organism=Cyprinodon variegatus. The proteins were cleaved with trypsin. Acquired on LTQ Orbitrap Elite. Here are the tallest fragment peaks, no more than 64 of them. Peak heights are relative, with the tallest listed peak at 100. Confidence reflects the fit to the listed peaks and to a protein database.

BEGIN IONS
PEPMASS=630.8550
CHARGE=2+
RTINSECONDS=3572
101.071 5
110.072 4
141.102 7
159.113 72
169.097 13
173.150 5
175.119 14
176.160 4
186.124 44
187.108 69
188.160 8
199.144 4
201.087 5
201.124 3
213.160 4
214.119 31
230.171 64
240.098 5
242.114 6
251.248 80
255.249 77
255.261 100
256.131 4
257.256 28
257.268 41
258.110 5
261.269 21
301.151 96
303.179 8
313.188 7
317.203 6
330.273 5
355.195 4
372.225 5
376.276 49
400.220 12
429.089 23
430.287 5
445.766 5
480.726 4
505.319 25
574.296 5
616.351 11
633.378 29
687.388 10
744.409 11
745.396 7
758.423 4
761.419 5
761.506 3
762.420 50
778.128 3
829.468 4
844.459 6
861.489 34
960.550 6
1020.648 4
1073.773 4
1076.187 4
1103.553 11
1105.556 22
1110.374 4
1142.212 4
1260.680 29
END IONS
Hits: {"SVNVVEQEK(tmt)": "firm"}
PTMs: a TMT 6/10/11-plex tag on K9 | Calculated mass: 1259.6924 Da | Mass error: +2.4 ppm | Residues whose order the peaks leave open: S1-V2
Identified fragments:
ion	m/z
Q immonium	101.071
a2	159.113
b2-H2O	169.097
b2	187.108
cleaved tag	230.171
b3	301.151
internal VNV	313.188
a4	372.225
y1	376.276
b4	400.220
y2	505.319
y3-NH3	616.351
y3	633.378
y4-H2O	744.409
y4-NH3	745.396
y4	762.420
y5-NH3	844.459
y5	861.489
y6	960.550